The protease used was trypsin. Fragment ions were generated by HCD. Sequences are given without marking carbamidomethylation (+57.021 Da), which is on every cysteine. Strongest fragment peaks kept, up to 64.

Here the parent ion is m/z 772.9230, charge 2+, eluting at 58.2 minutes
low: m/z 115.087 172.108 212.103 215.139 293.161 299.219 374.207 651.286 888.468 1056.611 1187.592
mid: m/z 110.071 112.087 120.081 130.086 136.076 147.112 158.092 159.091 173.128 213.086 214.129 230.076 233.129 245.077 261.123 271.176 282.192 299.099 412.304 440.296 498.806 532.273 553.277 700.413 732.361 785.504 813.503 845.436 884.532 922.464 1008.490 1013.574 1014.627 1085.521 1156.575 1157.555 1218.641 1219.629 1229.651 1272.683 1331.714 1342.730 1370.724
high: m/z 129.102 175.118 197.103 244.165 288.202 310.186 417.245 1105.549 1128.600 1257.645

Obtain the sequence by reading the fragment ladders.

Neutral mass 1543.831 Da (precursor m/z 772.9230, 2+).

In the y series, reading runs from the C-terminus and begins at water plus a proton (19.018):
y1 175.118: +156.100 = R
y2 288.202: +113.084 = L/I
y3 417.245: +129.043 = E
y4 532.273: +115.028 = D
y? 845.436: +313.163 = a gap of unknown composition
y? 1008.490: +163.054 = Y
y? 1105.549: +97.059 = P
y? 1218.641: +113.092 = L/I
y? 1331.714: +113.073 = L/I
Delta (MH+ - last y): 213.12 = possibly G + R, or N + V

With a proton (1.007) as the starting point, the b ladder from the N-terminus reads:
b2 214.129: +213.122 = possibly G + R, or N + V
b4 440.296: +226.167 = perhaps L/I + L/I
b6 700.413: +260.117 = possibly L/I + M(+15.99), or P + Y
b7 813.503: +113.090 = L/I
b8 884.532: +71.029 = A
b9 1013.574: +129.042 = E
b10 1128.600: +115.026 = D
b11 1257.645: +129.045 = E
b12 1370.724: +113.079 = L/I
Subtract the last b ion from the whole peptide (MH+, less water): 156.10 = R

From these steps alone: <213.122>LLPYLAEDELR. L = Leu or Ile.

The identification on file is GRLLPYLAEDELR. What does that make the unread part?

213.122: GR, 213.123 by calculation
Whole peptide: calculated 1543.836 Da, measured 1543.831.

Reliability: 99%
Peaks accounted for:
1105.549,y_9+
175.118,y_1+
288.202,y_2+
417.245,y_3+
1128.600,b_10+
197.103,b_2-NH3+
310.186,b_3-NH3+
1257.645,b_11+
214.129,b_2+
1331.714,y_11+
440.296,b_4+
136.076,immonium Y
532.273,y_4+
158.092,y_1-NH3+
1229.651,a_11+
553.277,y_9++
271.176,y_2-NH3+
845.436,y_7+
1218.641,y_10+
1013.574,b_9+
412.304,a_4+
813.503,b_7+
112.087,immonium R-NH3
1008.490,y_8+
884.532,b_8+
785.504,a_7+
700.413,b_6+
233.129,internal PY-CO
1342.730,a_12+
245.077,internal ED
1370.724,b_12+
261.123,internal PY
299.219,a_3+
374.207,internal LPY